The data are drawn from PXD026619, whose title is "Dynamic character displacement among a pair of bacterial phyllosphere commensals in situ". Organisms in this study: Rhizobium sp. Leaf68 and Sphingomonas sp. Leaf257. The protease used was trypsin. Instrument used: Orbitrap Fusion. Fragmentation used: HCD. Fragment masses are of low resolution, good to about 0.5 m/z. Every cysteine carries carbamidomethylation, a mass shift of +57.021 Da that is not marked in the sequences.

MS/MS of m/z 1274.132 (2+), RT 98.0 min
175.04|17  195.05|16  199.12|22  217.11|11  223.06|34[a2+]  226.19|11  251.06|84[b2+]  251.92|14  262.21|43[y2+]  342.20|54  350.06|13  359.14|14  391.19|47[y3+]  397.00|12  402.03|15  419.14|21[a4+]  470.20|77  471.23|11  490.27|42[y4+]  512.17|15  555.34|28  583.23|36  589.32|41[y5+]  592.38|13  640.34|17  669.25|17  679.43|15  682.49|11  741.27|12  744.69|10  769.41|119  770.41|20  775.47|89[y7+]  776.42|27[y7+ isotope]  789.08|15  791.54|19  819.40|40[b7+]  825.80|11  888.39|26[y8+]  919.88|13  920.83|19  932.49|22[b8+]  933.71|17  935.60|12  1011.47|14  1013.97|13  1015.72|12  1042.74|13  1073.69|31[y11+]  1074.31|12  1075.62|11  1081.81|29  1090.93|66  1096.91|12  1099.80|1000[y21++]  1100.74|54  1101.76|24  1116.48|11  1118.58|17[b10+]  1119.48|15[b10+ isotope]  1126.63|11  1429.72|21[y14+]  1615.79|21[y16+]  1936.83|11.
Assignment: SYVPPFQLGEPMQGGAIGEVVESR
Posterior probability: 99%
Calculated mass: 2546.2475 Da | Cleavages seen: 12 of 23 | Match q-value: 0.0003 | Residues the ladder does not order: S1-Y2, P4-Q7, G9-E10, P11-Q13, G14-A16, G18-E19, S23-R24